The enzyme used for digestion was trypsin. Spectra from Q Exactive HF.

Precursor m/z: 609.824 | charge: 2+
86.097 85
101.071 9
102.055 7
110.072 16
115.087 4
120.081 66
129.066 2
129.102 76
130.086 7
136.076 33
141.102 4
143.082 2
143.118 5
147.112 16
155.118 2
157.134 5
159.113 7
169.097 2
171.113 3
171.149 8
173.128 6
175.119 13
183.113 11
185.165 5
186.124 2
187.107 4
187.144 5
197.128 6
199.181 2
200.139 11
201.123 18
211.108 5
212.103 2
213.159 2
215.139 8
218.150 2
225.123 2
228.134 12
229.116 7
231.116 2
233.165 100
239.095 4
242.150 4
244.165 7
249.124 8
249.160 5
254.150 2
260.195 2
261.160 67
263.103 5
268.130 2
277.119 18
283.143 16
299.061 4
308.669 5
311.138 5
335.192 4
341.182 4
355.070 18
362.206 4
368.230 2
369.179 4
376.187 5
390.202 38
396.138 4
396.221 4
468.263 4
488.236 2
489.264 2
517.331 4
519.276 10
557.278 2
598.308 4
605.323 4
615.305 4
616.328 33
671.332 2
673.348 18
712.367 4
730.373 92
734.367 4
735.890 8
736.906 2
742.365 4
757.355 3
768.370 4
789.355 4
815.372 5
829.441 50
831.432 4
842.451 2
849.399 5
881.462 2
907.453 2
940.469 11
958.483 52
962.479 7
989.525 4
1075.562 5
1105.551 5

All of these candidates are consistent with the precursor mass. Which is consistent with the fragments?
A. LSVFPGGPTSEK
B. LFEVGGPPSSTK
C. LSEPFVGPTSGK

B

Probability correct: 0.99
Peak labels: imm L/I (86.10), imm E (102.06), imm F (120.08), y(1)-H2O (129.10), y(1)-NH3 (130.09), y(1) (147.11), EV-CO internal (201.12), EV-H2O internal (211.11), GGP internal (212.10), EV internal (229.12), a(2) (233.17), FE-CO internal (249.12), b(2) (261.16), FE internal (277.12), y(6)++ (308.67), y(3) (335.19), a(3) (362.21), PPSS internal (369.18), FEV internal (376.19), b(3) (390.20), y(5) (519.28), y(6) (616.33), y(7) (673.35), y(8)-H2O (712.37), y(8) (730.37), y(9) (829.44), y(10)-H2O (940.47), y(10) (958.48), y(11) (1105.55)